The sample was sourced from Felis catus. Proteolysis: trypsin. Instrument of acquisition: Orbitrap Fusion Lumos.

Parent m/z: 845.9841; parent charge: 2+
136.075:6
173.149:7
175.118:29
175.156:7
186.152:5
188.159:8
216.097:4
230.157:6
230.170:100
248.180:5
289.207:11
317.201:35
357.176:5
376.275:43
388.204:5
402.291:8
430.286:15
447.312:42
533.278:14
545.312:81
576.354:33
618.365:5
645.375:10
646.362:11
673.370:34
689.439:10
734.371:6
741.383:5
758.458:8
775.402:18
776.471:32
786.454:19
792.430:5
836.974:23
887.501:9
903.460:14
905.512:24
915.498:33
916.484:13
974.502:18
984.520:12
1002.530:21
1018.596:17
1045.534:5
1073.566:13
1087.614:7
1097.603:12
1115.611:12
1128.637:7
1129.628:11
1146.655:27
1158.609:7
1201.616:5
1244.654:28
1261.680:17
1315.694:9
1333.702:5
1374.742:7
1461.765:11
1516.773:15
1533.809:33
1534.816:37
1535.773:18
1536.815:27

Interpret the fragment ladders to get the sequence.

In neutral form, the 2+ precursor at m/z 845.9841 has a mass of 1689.954 Da.

Reading the y ions from the C-terminus, with water plus a proton (19.018) as the start:
y1 376.275: +357.257 = K(+229.16)
y2 447.312: +71.037 = A
y3 576.354: +129.042 = E
y4 689.439: +113.085 = L/I
y5 776.471: +87.032 = S
y6 905.512: +129.041 = E
y7 1018.596: +113.084 = L/I
y8 1146.655: +128.059 = Q
y9 1261.680: +115.025 = D
The gap from the last y ion to the whole peptide (MH+) is 429.28, which corresponds to a gap that may be L/I + S, or T + V, after taking off the terminal +229.16 (this step gives no order)

Start at 1.007 (a proton) and follow the b series from the N-terminus:
b1 317.201: +316.194 = S with the terminal +229.16
b2 430.286: +113.085 = L/I
b3 545.312: +115.026 = D
b4 673.370: +128.058 = Q
b5 786.454: +113.084 = L/I
b6 915.498: +129.044 = E
b7 1002.530: +87.032 = S
b8 1115.611: +113.081 = L/I
b9 1244.654: +129.043 = E
b10 1315.694: +71.040 = A
Step from the last b ion to MH+ less water: 357.26 = K(+229.16)

Peptide: [+229.1629]-SLDQLESIEAK[+229.1629] | calculated mass: 1689.955 Da. Note that the steps do not separate L from I.

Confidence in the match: very strong
Peak assignments: 230.170 intact tag | 545.312 b3 | 376.275 y1 | 447.312 y2 | 317.201 b1 | 673.370 b4 | 915.498 b6 | 576.354 y3 | 776.471 y5 | 1244.654 b9 | 1146.655 y8 | 905.512 y6 | 836.974 parent-H2O(2+) | 1002.530 b7 | 786.454 b5 | 1261.680 y9 | 1018.596 y7 | 430.286 b2 | 1115.611 b8 | 1097.603 b8-H2O | 984.520 b7-H2O | 289.207 a1 | 1129.628 y8-NH3 | 645.375 a4 | 689.439 y4 | 887.501 y6-H2O | 1315.694 b10 | 402.291 a2 | 758.458 y5-H2O | 1128.637 y8-H2O | 1087.614 a8 | 357.176 int(LDQ)